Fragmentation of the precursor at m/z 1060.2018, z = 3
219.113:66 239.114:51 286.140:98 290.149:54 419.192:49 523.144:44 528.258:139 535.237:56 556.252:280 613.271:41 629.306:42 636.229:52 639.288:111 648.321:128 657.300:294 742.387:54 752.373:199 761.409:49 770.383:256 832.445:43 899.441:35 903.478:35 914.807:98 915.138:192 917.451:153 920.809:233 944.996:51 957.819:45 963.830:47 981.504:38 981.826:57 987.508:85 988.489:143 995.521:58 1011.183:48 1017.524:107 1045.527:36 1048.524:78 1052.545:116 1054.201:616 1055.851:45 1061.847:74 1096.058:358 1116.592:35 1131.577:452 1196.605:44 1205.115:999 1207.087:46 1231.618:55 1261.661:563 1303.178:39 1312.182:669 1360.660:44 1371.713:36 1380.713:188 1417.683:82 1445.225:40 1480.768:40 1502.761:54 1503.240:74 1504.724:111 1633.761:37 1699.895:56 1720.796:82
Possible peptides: {"FAAEHTIFASNTSSLQITNIANATTRQDR": 0.90}
Monoisotopic mass: 3177.5803 Da
Precursor error: +1.0 ppm
Share of listed intensity explained: 73%
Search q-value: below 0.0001
Peak assignments: 219.113 [b2] | 239.114 [internal HT] | 290.149 [b3] | 419.192 [b4] | 528.258 [a5] | 556.252 [b5] | 629.306 [a6] | 639.288 [b6-H2O] | 657.300 [b6] | 742.387 [a7] | 752.373 [b7-H2O] | 770.383 [b7] | 899.441 [b8-H2O] | 917.451 [b8] | 944.996 [y17++] | 988.489 [b9] | 995.521 [y18++] | 1011.183 [y28+++] | 1052.545 [y19++] | 1054.201 [parent-H2O+++] | 1096.058 [y20++] | 1131.577 [y21++] | 1196.605 [y22-NH3++] | 1205.115 [y22++] | 1261.661 [y23++] | 1303.178 [y24-H2O++] | 1312.182 [y24++] | 1371.713 [y25-H2O++] | 1380.713 [y25++] | 1445.225 [b27++] | 1502.761 [b28++]
Probably co-isolated: DLGLSESGEDVNAAILDESGK (2+), giving 286.140 [b3] | 535.237 [y5] | 648.321 [y6] | 761.409 [y7] | 832.445 [y8] | 903.478 [y9] | 1017.524 [y10] | 1116.592 [y11] | 1231.618 [y12] | 1360.660 [y13] | 1417.683 [y14] | 1504.724 [y15] | 1633.761 [y16] | 1720.796 [y17]

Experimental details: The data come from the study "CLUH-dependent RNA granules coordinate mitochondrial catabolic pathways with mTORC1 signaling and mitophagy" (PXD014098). The sample material stems from Mus musculus. Conditions of this sample: material: primary hepatocytes; genotype: liver-specific Cluh knockout. The proteins had been digested by trypsin. Fragmentation: HCD; instrument: Q Exactive.